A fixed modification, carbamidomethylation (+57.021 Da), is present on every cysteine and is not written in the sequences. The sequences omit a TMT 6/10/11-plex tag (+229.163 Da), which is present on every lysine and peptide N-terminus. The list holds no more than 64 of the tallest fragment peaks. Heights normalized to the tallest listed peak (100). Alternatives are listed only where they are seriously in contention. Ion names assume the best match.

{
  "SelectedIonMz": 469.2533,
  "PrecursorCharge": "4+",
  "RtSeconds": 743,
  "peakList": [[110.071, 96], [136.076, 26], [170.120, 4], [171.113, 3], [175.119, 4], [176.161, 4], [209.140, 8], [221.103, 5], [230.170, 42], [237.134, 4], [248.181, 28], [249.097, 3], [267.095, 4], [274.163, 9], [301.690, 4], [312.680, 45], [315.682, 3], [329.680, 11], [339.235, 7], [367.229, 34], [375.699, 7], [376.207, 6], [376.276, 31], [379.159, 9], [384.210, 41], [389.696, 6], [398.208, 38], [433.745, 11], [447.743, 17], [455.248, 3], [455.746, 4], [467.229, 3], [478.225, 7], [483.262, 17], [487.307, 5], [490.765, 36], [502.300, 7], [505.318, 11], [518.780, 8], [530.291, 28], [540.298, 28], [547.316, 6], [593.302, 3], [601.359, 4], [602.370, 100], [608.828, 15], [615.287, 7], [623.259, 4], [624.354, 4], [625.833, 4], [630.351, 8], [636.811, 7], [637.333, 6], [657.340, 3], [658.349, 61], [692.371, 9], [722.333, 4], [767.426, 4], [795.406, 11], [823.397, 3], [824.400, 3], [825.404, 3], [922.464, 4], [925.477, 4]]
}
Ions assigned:
  376.28 y1 +K
  505.32 y2 +E
  602.37 y3 +P
  301.69 y3++
  455.25 y6++ +AVD(na)
  490.77 y7++ +A
  540.30 y8++ +V
  608.83 y9++ +H
  367.23 b1 +H
  530.29 b2 +Y
  658.35 b3 +Q
  329.68 b3++
  795.41 b4 +H
  398.21 b4++
  447.74 b5++ +V
  483.26 b6++ +A
  518.78 b7++ +A
  636.81 b9++ +VD(na)
  487.31 y2-H2O
  389.70 b4-NH3++
  339.24 a1
  502.30 a2
  630.35 a3
  171.11 internal VA
  209.14 internal HV-CO
  237.13 internal HV
  379.16 internal AAVD(na)
  110.07 H immonium
  136.08 Y immonium
  230.17 cleaved tag
  455.75 y6++ iso1
Top candidate: HYQHVAAVDPEK and a sodium ion in place of a proton (+21.982 Da), position not fixed by the fragments [0.90]
Neutral mass: 1872.984 Da

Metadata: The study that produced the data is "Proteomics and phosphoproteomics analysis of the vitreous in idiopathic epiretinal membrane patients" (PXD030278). Sample species: Homo sapiens. Recorded for this sample: material: vitreous humor. Digestion enzyme: trypsin. Mass spectrometer Orbitrap Exploris 480, fragmentation HCD.